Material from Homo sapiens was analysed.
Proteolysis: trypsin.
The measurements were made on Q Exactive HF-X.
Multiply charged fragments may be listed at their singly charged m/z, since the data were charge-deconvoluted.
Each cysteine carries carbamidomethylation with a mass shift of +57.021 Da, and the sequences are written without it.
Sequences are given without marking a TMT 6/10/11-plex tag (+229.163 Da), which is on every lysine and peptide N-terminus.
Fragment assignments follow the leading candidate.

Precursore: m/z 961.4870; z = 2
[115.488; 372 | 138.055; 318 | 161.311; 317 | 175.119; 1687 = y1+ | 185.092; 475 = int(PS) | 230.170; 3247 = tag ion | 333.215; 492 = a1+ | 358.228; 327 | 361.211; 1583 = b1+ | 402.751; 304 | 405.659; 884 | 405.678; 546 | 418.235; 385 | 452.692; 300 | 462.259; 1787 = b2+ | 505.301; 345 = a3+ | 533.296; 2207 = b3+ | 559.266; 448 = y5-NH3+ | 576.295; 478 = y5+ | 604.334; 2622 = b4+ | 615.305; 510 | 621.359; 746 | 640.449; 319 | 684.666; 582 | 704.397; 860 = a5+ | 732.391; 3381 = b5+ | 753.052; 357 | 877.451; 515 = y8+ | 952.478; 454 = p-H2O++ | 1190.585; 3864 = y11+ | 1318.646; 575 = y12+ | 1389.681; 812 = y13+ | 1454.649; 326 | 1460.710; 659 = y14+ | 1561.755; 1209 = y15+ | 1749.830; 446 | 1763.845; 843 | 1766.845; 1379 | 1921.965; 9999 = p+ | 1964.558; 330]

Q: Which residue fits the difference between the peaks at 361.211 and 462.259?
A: Measured gap 101.048 versus residue mass 101.048: a match to threonine (T).

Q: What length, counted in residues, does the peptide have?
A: Number of residues: 16.

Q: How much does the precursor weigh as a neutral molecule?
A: Applying (m/z − 1.00728) × 2 yields 1920.959 Da.

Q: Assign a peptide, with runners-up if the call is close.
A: MTAAQPSETTVGNMVR, 99%